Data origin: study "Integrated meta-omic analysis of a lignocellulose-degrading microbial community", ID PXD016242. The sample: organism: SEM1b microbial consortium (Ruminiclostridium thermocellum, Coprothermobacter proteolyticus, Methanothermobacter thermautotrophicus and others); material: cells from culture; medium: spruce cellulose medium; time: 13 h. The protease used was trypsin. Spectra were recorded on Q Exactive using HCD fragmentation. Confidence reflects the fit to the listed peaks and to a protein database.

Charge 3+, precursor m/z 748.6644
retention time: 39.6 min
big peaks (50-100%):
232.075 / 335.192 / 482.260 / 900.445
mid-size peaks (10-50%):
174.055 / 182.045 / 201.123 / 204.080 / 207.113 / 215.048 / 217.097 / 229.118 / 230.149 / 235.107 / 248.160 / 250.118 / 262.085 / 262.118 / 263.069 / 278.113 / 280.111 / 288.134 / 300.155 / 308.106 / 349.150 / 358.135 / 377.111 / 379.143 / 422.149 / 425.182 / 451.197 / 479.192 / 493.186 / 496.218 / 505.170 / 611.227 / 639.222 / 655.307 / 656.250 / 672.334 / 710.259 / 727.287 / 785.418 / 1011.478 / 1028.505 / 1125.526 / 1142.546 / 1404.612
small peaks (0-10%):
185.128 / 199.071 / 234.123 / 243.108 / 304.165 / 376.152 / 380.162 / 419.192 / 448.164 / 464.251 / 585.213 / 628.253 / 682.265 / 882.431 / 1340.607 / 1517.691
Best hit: AC(+57.02)FNYALDM(+15.99)NQDLW(+3.99)FSTK (highly likely, 90%)
Chemical formula: C99H142N24O32S2; Error: +2.2 ppm; Explained intensity: 87%; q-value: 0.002; Protein's organism: Acetivibrio thermocellus; Observed mass: 2242.971 Da
Assigned peaks:
248.160 → y2
335.192 → y3
482.260 → y4
672.334 → y5
785.418 → y6
900.445 → y7
1028.505 → y8
1142.546 → y9
1404.612 → y11
1517.691 → y12
232.075 → b2
379.143 → b3
493.186 → b4
656.250 → b5
727.287 → b6
230.149 → y2-H2O
464.251 → y4-H2O
655.307 → y5-NH3
882.431 → y7-H2O
1011.478 → y8-NH3
1125.526 → y9-NH3
1340.607 → y11-CH4SO
639.222 → b5-NH3
710.259 → b6-NH3
204.080 → a2
628.253 → a5
185.128 → internal-AL
201.123 → internal-LD-CO
207.113 → internal-YA-CO
229.118 → internal-LD
234.123 → internal-FN-CO
235.107 → internal-YA
243.108 → internal-NQ
250.118 → internal-NY-CO
262.085 → internal-M(+15.99)N
262.118 → internal-FN
263.069 → internal-DM(+15.99)
278.113 → internal-NY
280.111 → internal-C(+57.02)F-CO
300.155 → internal-ALD
304.165 → internal-LW(+3.99)
308.106 → internal-C(+57.02)F
349.150 → internal-NYA
358.135 → internal-NQD
376.152 → internal-LDM(+15.99)
377.111 → internal-DM(+15.99)N
419.192 → internal-DLW(+3.99)
422.149 → internal-C(+57.02)FN
425.182 → internal-FNY
496.218 → internal-FNYA
505.170 → internal-DM(+15.99)NQ
585.213 → internal-C(+57.02)FNY